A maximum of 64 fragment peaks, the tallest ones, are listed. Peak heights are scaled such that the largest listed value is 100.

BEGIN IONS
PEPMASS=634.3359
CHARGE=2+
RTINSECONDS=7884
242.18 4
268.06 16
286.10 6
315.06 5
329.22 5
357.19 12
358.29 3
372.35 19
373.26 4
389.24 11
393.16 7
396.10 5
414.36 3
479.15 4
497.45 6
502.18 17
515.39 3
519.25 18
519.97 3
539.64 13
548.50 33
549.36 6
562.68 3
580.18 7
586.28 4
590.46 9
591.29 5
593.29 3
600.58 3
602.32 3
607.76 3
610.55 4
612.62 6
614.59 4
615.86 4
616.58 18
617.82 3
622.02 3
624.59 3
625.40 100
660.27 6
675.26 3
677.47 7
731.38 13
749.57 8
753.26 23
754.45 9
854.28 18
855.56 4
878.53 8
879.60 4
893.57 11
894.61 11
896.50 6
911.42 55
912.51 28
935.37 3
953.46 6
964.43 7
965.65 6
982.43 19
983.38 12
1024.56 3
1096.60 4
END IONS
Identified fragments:
315.06	y3
372.35	y4
519.25	y5
590.46	y6
753.26	y7
854.28	y8
911.42	y9
982.43	y10
548.50	y11(2+)
286.10	b3
357.19	b4
414.36	b5
515.39	b6
749.57	b8
896.50	b9
953.46	b10
502.18	y5-17
964.43	y10-18
268.06	b3-18
396.10	b5-18
660.27	b7-18
731.38	b8-18
878.53	b9-18
935.37	b10-18
329.22	a4
625.40	p-18(2+)
358.29	b4+i
373.26	y4+i
754.45	y7+i
879.60	b9-18+i
912.51	y9+i
983.38	y10+i
Peptide matches:
1. ATIAGTYAFGPAK (firm)
Molecular formula: C59H90N14O17
Precursor mass error: -2.8 ppm
Share of listed intensity explained: 73%
Bond coverage: 9 of 12

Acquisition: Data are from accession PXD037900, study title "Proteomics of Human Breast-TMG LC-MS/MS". Experimental condition: organism: Homo sapiens; material: decellularized breast tissue extracellular matrix; method: nanoLC-MS/MS, LTQ-Orbitrap Elite. The protein sample was treated with trypsin for digestion. For these spectra the fragmentation method was CID. Low-resolution MS/MS; allow 0.5 m/z on fragment masses.